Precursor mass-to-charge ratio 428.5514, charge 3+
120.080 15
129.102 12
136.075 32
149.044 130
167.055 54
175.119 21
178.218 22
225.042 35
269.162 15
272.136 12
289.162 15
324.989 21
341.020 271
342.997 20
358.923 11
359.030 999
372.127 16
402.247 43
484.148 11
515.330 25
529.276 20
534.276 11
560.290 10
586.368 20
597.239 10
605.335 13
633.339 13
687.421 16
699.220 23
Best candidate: M[+15.9949]QDAITAILNR, carrying a sodium ion in place of a proton (+21.982 Da) at an undetermined site, tentative, 40%
Measured neutral mass: 1282.632 Da
Identified fragments:
- 175.119: y1
- 272.136: y2-NH3
- 289.162: y2
- 402.247: y3
- 484.148: b4
- 515.330: y4
- 560.290: y10-NH3++
- 586.368: y5
- 597.239: b5
- 687.421: y6

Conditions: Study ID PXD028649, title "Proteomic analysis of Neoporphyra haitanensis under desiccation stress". Taxon: Pyropia haitanensis. Sample details: material: thalli; treatment: desiccation to 5% relative water content. Proteins were proteolysed with trypsin. The measurements used Orbitrap Fusion Lumos as the mass spectrometer and HCD for fragmentation.